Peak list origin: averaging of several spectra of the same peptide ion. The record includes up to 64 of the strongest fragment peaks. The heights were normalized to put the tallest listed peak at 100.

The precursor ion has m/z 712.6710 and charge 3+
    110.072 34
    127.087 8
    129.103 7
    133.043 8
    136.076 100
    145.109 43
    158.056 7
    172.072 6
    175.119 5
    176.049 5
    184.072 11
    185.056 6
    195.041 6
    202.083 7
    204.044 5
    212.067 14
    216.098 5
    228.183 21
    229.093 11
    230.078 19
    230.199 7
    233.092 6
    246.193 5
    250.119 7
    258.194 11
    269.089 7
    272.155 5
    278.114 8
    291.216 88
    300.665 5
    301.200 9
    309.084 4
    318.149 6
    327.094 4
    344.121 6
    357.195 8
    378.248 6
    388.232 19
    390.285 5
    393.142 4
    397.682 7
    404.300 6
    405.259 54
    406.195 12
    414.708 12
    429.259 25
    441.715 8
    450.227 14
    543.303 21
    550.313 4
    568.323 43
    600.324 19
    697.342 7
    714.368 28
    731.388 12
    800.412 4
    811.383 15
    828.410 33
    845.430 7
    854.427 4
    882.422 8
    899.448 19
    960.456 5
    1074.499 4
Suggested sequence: [+144.1021]-IGNNGNNAYNDNYYNK[+144.1021] [0.99]
Modified residues: an iTRAQ 4-plex tag on the N-terminus and an iTRAQ 4-plex tag on K16
Chemical formula: C86[13C]6H134N26[15N]2O31
Theoretical neutral mass: 2134.9912 Da
Share of listed intensity explained: 72%
Bond coverage: 14 of 15
Fragment matches:
136.076 imm. Y
145.109 cleaved tag
172.072 internal GN
202.083 internal ND-CO
229.093 internal NN
230.078 internal ND
230.199 a1
250.119 internal YN-CO
258.194 b1
278.114 internal YN
291.216 y1
344.121 internal NDN
388.232 y2-NH3
393.142 internal YND
405.259 y2
414.708 y5-NH3^2
429.259 b3
543.303 b4
550.313 y3-H2O
568.323 y3
600.324 b5
697.342 b6-NH3
714.368 b6
731.388 y4
800.412 a7
811.383 b7-NH3
828.410 b7
845.430 y5
882.422 b8-NH3
899.448 b8
960.456 y6
1074.499 y7

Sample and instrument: The sample is from Plasmodium falciparum. The fragmentation method was HCD.